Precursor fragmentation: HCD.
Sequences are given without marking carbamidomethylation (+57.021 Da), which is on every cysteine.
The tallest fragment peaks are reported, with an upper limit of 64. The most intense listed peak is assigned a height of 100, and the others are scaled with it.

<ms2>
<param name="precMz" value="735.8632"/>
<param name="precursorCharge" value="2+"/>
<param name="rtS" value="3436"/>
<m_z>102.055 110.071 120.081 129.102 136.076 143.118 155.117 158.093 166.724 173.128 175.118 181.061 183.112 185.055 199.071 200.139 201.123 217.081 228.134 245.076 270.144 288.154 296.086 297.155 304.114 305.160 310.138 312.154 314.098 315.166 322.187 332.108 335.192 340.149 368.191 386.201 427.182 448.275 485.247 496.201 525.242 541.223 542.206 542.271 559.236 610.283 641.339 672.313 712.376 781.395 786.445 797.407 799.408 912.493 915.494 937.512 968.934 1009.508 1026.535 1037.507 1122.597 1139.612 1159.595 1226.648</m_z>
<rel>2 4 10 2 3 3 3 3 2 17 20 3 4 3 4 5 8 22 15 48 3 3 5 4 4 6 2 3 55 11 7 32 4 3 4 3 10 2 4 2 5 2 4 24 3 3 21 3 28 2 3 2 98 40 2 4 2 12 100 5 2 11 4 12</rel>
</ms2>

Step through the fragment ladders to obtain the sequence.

For precursor m/z 735.8632 and charge 2+: neutral mass 1469.712 Da.

y series | from C-terminus | start H2O + H+ (19.018):
y1 175.118: +156.100 = R
y2 322.187: +147.069 = F
y3 485.247: +163.060 = Y
y4 542.271: +57.024 = G
y5 641.339: +99.068 = V
y6 712.376: +71.037 = A
y7 799.408: +87.032 = S
y8 912.493: +113.085 = L/I
y9 1026.535: +114.042 = N
y10 1139.612: +113.077 = L/I
y11 1226.648: +87.036 = S
Remainder from the last y ion to MH+: 244.07 = possibly D + E, or M(+15.99) + P (order not shown)

b series (read from the N-terminus; start 1.007, a proton):
b2 245.076: +244.069 = possibly D + E, or M(+15.99) + P (order not shown)
b3 332.108: +87.032 = S
b5 559.236: +227.128 = possibly A + R, or L/I + N, or Q + V (order not shown)
b6 672.313: +113.077 = L/I

From these steps alone: [gap 244.069]SLNLSAVGYFR. Read L as L or I.

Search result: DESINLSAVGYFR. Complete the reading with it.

DE accounts for the 244.069 gap (calc. 244.070).
The peptide's calculated mass is 1469.715 Da.

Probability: 99%
Annotation:
102.055,immonium E
120.081,immonium F
136.076,immonium Y
158.093,y1-NH3
173.128,int. SI-CO
175.118,y1
183.112,int. SI-H2O
200.139,int. IN-CO
201.123,int. SI
217.081,a2
228.134,int. IN
245.076,b2
297.155,int. SIN-H2O
304.114,a3
305.160,y2-NH3
314.098,b3-H2O
315.166,int. SIN
322.187,y2
332.108,b3
386.201,int. NLSA
427.182,b4-H2O
485.247,y3
525.242,y4-NH3
541.223,b5-H2O
542.206,b5-NH3
542.271,y4
559.236,b5
641.339,y5
672.313,b6
712.376,y6
781.395,y7-H2O
799.408,y7
912.493,y8
1009.508,y9-NH3
1026.535,y9
1122.597,y10-NH3
1139.612,y10
1226.648,y11